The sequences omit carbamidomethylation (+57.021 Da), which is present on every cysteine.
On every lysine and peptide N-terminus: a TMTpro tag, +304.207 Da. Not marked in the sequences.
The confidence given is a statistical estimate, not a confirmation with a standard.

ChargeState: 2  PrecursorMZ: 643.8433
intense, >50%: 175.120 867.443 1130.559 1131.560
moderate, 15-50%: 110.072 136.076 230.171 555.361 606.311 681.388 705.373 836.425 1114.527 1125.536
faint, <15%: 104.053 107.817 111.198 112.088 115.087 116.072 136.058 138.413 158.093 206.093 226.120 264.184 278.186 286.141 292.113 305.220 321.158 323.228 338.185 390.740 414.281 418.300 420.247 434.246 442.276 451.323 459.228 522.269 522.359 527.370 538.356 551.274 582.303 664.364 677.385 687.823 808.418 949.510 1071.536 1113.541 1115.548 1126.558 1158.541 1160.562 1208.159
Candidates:
#1 DGEVMLYR - confident, 99%
PTMs: only the fixed ones
Precursor error: +4.6 ppm
Backbone bonds with an ion: 6 of 7
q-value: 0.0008
Protein's organism: Mus musculus
Order taken from the database: G2-E3
Annotated peaks:
- y1, 175.120
- y2, 338.185
- y4, 582.303
- y5, 681.388
- y7, 867.443
- b1, 420.247
- b3, 606.311
- b4, 705.373
- b5, 836.425
- b6, 949.510
- y1-NH3, 158.093
- y2-NH3, 321.158
- y3-NH3, 434.246
- y5-NH3, 664.364
- a4, 677.385
- int(GEV), 286.141
- imm. M, 104.053
- imm. R-NH3, 112.088
- imm. Y, 136.076

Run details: The sample comes from Mus musculus. Sample conditions: material: medial prefrontal cortex. The peptides come from proteins digested with trypsin. Acquisition instrument: Orbitrap Fusion Lumos.